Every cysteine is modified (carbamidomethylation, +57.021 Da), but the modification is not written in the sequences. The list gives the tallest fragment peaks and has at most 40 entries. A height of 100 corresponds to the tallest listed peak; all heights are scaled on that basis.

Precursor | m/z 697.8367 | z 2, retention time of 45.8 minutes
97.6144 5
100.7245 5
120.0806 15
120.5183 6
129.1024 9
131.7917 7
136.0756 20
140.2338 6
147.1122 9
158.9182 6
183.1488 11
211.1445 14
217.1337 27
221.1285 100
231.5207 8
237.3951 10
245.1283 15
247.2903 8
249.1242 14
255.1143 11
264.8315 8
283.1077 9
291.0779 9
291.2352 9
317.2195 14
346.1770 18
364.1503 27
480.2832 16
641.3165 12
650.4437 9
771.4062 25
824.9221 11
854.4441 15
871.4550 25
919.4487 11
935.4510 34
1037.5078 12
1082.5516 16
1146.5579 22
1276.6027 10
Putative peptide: TFDLM(+15.99)SGFYGIK
How sure: high
Chemical formula: C65H95N13O19S | Share of listed intensity explained: 50% | Backbone bonds with an ion: 6 of 11 | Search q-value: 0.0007
Interpreted peaks: imm F at 120.0806, y1-H2O at 129.1024, imm Y at 136.0756, y1 at 147.1122, a2 at 221.1285, b2 at 249.1242, y3 at 317.2195, b3 at 364.1503, y4 at 480.2832, y7 at 771.4062, y8-CH4SO at 854.4441, y10-CH4SO at 1082.5516, y10 at 1146.5579, y11-NH3 at 1276.6027

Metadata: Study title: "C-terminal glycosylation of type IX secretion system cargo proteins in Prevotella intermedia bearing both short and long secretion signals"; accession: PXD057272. Organism of origin: Prevotella intermedia ATCC 25611 = DSM 20706. Proteins were digested with trypsin. Instrument | Orbitrap Fusion Lumos.